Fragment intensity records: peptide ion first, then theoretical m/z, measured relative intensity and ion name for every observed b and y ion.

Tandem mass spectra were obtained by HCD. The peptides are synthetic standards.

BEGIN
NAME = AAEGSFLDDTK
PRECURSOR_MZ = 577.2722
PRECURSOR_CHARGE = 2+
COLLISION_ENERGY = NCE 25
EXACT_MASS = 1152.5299
#MZ  Rel. Int.  label
143.081  100  b2+
147.113  31  y1+
248.160  21  y2+
272.124  29  b3+
363.187  10  y3+
478.214  42  y4+
506.235  23  y9++
541.754  15  y10++
591.298  40  y5+
738.367  41  y6+
825.399  33  y7+
882.420  79  y8+
1011.463  48  y9+
END

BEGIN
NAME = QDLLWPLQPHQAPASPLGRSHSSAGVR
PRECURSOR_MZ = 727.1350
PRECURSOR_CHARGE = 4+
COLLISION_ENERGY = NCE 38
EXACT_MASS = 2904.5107
#MZ  Rel. Int.  label
175.119  29  y1+
244.093  46  b2+
357.177  52  b3+
402.246  3  y4+
470.261  6  b4+
489.278  3  y5+
563.807  2  y11++
576.310  5  y6+
605.650  16  y18+++
612.334  8  y12++
638.001  12  y19+++
655.850  5  y13++
656.340  6  b5+
691.368  8  y14++
713.369  4  y7+
714.375  3  b12++
718.382  4  y21+++
739.895  66  y15++
750.733  18  y22+++
775.413  59  y16++
800.401  8  y8+
812.760  8  y23+++
839.443  41  y17++
907.972  17  y18++
926.491  3  y26+++
956.498  100  y19++
956.502  100  y9+
1020.528  5  y20++
1077.070  4  y21++
1125.596  10  y22++
END

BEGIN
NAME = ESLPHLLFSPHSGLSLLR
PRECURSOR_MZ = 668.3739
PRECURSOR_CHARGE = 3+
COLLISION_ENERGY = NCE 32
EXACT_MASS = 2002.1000
#MZ  Rel. Int.  label
175.119  29  y1+
217.082  23  b2+
441.761  34  y8++
488.319  12  y4+
490.288  45  y9++
533.804  16  y10++
601.403  11  y5+
607.338  21  y11++
658.425  44  y6+
663.880  33  y12++
677.362  14  b6+
720.422  54  y13++
745.457  100  y7+
788.952  31  y14++
790.446  10  b7+
837.478  64  y15++
882.516  17  y8+
979.568  44  y9+
1024.546  15  b9+
1066.600  19  y10+
1213.669  19  y11+
1326.753  22  y12+
1439.837  13  y13+
END

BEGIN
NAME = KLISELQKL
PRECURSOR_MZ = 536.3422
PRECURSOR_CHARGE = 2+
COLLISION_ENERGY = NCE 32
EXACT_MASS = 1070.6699
#MZ  Rel. Int.  label
132.102  15  y1+
242.186  25  b2+
260.197  87  y2+
355.270  39  b3+
388.255  16  y3+
442.302  7  b4+
470.795  4  b8++
501.340  15  y4+
571.345  34  b5+
630.382  10  y5+
684.429  47  b6+
717.414  68  y6+
812.488  60  b7+
830.498  100  y7+
943.582  51  y8+
END

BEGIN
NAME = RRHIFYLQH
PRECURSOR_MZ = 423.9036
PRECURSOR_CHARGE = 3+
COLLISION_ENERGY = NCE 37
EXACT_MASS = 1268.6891
#MZ  Rel. Int.  label
156.077  100  y1+
157.108  2  b2++
225.638  8  b3++
282.180  9  b4++
284.135  2  y2+
313.210  6  b2+
355.714  40  b5++
397.219  2  y3+
437.246  50  b6++
450.268  2  b3+
493.788  14  b7++
557.817  5  b8++
560.283  1  y4+
563.352  2  b4+
707.351  1  y5+
710.421  4  b5+
873.484  5  b6+
986.568  2  b7+
END